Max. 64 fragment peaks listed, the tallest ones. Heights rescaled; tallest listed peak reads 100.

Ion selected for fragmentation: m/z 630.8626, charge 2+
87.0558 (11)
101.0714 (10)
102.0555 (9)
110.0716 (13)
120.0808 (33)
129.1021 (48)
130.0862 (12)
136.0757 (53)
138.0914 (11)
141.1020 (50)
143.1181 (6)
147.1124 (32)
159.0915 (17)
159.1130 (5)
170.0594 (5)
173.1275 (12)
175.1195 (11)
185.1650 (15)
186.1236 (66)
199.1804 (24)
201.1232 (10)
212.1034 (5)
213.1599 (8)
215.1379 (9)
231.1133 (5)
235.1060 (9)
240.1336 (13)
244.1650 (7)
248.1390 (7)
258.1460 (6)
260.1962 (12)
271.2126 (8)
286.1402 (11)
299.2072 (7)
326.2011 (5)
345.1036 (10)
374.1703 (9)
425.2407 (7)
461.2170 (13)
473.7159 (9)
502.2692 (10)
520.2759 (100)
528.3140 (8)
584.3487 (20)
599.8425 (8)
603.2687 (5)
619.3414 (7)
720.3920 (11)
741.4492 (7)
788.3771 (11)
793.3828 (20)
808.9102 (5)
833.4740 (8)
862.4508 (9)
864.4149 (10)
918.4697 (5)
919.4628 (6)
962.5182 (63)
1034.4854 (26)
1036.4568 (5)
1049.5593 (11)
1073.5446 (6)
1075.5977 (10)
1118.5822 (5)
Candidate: (+57.02)-KIEITVPFEK 0.55 / K(+57.02)IEITVPFEK 0.35
The doubt is over which residue is modified.
Source protein: Putative auto-transporter adhesin, head GIN domain (SAMN05444388_115106, A0A1M5V383); Protein positions: 100-109; Measured neutral mass: 1259.711 Da
Peak assignments for the leading candidate: 520.2759 = y4; 186.1236 = b1; 962.5182 = y8; 129.1021 = y1-H2O; 120.0808 = Imm-F; 147.1124 = y1; 130.0862 = y1-NH3; 720.3920 = y6; 1075.5977 = y9; 502.2692 = y4-H2O; 102.0555 = Imm-E; 374.1703 = PFE internal; 271.2126 = a2; 833.4740 = y7; 299.2072 = b2; 741.4492 = b6; 619.3414 = y5; 258.1460 = y2-H2O

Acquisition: Biological source: Flavobacterium johnsoniae. The sample was digested using trypsin. Acquisition was done on Q Exactive Plus. Fragments with a clear isotope pattern were recalculated as singly charged ions.